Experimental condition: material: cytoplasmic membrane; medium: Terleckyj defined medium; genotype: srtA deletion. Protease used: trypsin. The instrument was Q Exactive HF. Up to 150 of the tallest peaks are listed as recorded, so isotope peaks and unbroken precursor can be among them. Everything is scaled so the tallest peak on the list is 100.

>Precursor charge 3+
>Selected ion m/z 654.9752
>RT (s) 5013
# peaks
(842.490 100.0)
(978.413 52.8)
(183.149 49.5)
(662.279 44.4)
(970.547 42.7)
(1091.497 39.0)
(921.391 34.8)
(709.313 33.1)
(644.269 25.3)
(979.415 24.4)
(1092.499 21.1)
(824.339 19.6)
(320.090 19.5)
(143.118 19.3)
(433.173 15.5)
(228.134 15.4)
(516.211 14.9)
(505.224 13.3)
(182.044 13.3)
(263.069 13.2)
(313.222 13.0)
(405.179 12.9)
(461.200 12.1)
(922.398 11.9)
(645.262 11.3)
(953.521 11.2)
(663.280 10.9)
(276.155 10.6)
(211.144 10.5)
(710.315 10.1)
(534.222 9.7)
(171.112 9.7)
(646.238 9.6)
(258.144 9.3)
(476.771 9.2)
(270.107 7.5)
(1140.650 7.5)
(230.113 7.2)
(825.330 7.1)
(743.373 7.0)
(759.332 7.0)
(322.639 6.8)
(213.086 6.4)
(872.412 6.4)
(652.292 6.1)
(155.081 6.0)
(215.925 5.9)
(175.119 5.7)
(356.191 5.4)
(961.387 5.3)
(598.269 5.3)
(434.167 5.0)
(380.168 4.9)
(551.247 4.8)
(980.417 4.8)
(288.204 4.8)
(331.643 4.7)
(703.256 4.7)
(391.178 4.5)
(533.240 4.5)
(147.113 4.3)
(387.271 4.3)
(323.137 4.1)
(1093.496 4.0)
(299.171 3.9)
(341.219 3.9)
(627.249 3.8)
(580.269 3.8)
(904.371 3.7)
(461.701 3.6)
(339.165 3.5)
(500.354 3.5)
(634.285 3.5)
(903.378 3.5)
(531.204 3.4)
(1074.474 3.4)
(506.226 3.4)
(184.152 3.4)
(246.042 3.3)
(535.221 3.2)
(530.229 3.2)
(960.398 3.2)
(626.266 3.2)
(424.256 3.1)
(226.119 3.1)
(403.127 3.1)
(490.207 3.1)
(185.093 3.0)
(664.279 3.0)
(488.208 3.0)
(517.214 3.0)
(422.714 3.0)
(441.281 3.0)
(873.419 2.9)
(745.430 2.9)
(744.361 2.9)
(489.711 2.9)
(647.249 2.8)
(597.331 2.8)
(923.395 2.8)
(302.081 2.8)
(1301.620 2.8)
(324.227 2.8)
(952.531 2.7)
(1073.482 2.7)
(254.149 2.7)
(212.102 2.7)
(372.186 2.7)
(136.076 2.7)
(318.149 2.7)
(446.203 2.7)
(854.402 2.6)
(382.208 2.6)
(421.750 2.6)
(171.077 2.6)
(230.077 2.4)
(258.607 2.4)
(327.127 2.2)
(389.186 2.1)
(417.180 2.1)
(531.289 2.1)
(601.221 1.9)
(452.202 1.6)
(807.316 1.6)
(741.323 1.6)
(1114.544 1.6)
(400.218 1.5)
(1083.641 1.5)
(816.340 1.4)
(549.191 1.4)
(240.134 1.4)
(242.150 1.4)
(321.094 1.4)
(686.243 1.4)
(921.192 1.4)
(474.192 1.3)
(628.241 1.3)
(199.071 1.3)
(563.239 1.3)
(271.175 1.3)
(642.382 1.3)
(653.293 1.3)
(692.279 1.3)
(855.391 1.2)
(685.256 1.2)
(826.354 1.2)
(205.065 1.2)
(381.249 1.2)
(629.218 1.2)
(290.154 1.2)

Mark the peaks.
147.113 (y1 +K), 276.155 (y2 +E), 391.178 (y3 +D), 505.224 (y4 +N), 652.292 (y5 +F), 709.313 (y6 +G), 824.339 (y7 +D), 921.391 (y8 +P), 461.200 (y8^2), 978.413 (y9 +G), 489.711 (y9^2), 1091.497 (y10 +L), 263.069 (b2 +DM(ox)), 320.090 (b3 +G), 433.173 (b4 +L), 534.222 (b5 +T), 662.279 (b6 +Q), 759.332 (b7 +P), 872.412 (b8 +I), 258.144 (y2-18), 634.285 (y5-18), 807.316 (y7-17), 903.378 (y8-18), 904.371 (y8-17), 960.398 (y9-18), 961.387 (y9-17), 1073.482 (y10-18), 1074.474 (y10-17), 199.071 (b2-64), 302.081 (b3-18), 516.211 (b5-18), 644.269 (b6-18), 741.323 (b7-18), 854.402 (b8-18), 855.391 (b8-17), 405.179 (a4), 506.226 (a5), 155.081 (int. GP), 183.149 (int. PI-28), 185.093 (int. PD-28), 205.065 (int. M(ox)G), 211.144 (int. PI), 212.102 (int. TQ-18), 213.086 (int. PD), 226.119 (int. QP), 230.077 (int. ND), 230.113 (int. TQ), 270.107 (int. GPD), 318.149 (int. M(ox)GL), 324.227 (int. PIL), 327.127 (int. GPDG), 381.249 (int. PILG), 400.218 (int. GLTQ), 434.167 (int. DGFN), 184.152 (int. PI-28 iso1), 321.094 (b3 iso1), 461.701 (y8^2 iso1), 517.214 (b5-18 iso1), 535.221 (b5 iso1), 653.293 (y5 iso1), 663.280 (b6 iso1), 664.279 (b6 iso2), 710.315 (y6 iso1), 873.419 (b8 iso1), 922.398 (y8 iso1), 923.395 (y8 iso2), 979.415 (y9 iso1), 980.417 (y9 iso2), 1092.499 (y10 iso1), 1093.496 (y10 iso2)

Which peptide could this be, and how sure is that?
DM(ox)GLTQPILGPDGFNDEK
Chance of being right: 99%
Apparently also in the isolation window: GLGIQPNMLVIR/2 at m/z 655.88, with 171.112 (b2), 175.119 (y1), 228.134 (b3), 288.204 (y2), 341.219 (b4), 387.271 (y3), 500.354 (y4), 842.490 (y7), 970.547 (y8), 1140.650 (y10)